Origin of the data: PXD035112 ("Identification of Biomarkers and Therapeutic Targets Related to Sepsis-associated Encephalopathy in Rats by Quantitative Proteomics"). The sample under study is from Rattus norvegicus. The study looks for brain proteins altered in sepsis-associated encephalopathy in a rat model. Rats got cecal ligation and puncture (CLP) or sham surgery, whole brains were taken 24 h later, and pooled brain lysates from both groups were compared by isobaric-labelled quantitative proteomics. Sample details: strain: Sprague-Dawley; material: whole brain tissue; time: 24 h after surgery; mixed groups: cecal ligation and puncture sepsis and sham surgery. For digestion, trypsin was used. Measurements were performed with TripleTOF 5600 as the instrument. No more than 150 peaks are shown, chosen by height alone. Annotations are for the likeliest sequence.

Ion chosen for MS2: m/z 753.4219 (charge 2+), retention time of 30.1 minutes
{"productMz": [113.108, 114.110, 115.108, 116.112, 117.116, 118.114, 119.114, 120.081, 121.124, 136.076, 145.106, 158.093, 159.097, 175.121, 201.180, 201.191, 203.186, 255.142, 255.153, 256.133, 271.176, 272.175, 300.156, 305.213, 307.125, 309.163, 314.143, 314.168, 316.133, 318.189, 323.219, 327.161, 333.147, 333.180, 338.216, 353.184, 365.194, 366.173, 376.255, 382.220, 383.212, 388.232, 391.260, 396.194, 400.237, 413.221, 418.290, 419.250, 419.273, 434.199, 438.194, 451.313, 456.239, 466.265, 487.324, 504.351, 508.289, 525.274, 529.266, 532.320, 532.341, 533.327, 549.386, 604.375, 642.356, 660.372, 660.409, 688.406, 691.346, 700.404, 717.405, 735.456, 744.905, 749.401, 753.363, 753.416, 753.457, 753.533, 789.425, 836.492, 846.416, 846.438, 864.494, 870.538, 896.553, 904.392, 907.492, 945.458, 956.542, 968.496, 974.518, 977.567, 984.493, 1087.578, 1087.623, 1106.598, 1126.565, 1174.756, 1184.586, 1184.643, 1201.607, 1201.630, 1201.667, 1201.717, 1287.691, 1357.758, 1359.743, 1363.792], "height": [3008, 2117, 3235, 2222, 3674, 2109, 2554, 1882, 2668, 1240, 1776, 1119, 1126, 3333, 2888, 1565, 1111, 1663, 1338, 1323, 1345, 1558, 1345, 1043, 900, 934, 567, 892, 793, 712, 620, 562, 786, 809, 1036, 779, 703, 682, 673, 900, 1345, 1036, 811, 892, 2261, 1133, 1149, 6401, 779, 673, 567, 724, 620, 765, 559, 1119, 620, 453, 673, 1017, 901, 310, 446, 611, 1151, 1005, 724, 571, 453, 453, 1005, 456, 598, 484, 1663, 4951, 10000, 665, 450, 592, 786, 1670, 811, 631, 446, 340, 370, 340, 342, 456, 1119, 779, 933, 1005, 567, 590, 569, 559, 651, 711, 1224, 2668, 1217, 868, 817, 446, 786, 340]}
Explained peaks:
- 113.108: tag reporter
- 114.110: tag reporter
- 115.108: tag reporter
- 116.112: tag reporter
- 117.116: tag reporter
- 118.114: tag reporter
- 119.114: tag reporter
- 158.093: y1-NH3
- 175.121: y1
- 255.142: y2-NH3
- 272.175: y2
- 305.213: tag ion
- 382.220: y3-H2O
- 391.260: a1
- 400.237: y3
- 419.250: b1
- 504.351: a2
- 529.266: y4
- 532.341: b2
- 642.356: y5
- 660.409: b3
- 700.404: b4-NH3
- 744.905: precursor-NH3^2
- 789.425: y6
- 836.492: a5
- 846.438: y7
- 864.494: b5
- 974.518: y8
- 977.567: b6
- 1087.578: y9
- 1106.598: b7
Suggested sequence: [iTRAQ8plex]-NLQGFLEQPR (99%)
Modified residues: an iTRAQ 8-plex tag on the N-terminus
Chemical formula: C60[13C]7H108N19[15N]O19
Calculated monoisotopic mass: 1504.8305 Da
Share of listed intensity explained: 38%
Cleavages seen: 9 of 9
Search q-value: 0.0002
Protein: E3 ubiquitin-protein ligase UBR4 (Ubr4, Q2TL32)
Position in protein: 5024-5033
Organism: Rattus norvegicus
Order not fixed by the main ion series: none